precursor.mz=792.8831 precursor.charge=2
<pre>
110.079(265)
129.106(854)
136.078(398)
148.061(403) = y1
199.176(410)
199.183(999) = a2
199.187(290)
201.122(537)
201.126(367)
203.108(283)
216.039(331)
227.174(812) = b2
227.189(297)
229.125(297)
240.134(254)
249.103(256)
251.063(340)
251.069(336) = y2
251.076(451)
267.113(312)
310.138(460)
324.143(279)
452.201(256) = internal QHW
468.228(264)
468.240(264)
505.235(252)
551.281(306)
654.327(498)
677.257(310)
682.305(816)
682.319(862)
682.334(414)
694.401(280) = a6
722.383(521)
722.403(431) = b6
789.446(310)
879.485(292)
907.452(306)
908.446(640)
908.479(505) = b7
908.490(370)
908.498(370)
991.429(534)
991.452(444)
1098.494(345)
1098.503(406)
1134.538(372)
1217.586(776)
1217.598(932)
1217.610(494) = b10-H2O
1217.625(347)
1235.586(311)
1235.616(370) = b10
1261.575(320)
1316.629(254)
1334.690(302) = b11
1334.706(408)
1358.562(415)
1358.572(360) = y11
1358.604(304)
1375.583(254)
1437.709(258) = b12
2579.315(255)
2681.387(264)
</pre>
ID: LIMVQHWPETVCE - 0.99
Calculated mass: 1583.7476 Da
Error: +2.5 ppm
Cleavages seen: 6 of 12
Source protein: Ribonuclease T2 (RNASET2, O00584)
Residues: 37-49
Taxon: Homo sapiens
Order not fixed by the main ion series: M3-H6, P8-T10

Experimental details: Sample: Homo sapiens. Recorded for this sample: run type: fraction series; strain: IHW09084; material: HLA-homozygous B lymphoblastoid cells; medium: RPMI with 15% fetal bovine serum and sodium pyruvate; extract: HLA-DQ-bound peptides (SPVL3 antibody affinity eluate); fraction: RP-HPLC fraction 23. These peptides were analyzed without prior protease digestion. MS/MS acquired on TripleTOF 5600.